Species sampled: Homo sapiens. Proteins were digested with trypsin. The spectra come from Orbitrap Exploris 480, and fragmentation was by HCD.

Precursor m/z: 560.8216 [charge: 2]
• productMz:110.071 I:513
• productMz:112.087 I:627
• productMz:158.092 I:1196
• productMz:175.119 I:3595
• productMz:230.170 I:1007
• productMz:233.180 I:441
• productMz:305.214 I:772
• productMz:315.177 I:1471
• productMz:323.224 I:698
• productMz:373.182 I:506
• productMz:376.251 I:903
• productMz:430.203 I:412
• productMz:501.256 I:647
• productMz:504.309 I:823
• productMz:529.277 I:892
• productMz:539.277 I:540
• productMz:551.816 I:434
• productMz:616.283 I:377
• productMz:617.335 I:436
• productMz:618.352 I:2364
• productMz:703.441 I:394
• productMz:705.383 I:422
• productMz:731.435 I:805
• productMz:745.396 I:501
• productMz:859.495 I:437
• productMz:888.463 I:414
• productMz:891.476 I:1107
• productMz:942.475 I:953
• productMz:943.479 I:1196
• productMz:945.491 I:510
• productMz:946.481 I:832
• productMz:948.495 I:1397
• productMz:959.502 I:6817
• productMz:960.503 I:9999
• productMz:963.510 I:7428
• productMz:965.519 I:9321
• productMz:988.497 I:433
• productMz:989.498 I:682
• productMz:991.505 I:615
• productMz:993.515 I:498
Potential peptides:
- [TMTpro]-AQNIQSR (0.99)
Mods: a TMTpro tag on the N-terminus
Error: -3.1 ppm
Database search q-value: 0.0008
Protein match: Rho GTPase-activating protein 4 (ARHGAP4, P98171)
Location: 362-368
Observed mass: 1119.629 Da
Peak labels:
imm(R-NH3) 112.087
y(1)-NH3 158.092
y(1) 175.119
whole tag 305.214
y(3)-NH3 373.182
b(1) 376.251
b(2) 504.309
precursor-H2O(2+) 551.816
y(5) 617.335
b(3) 618.352
a(4) 703.441
b(4) 731.435
y(6) 745.396
b(5) 859.495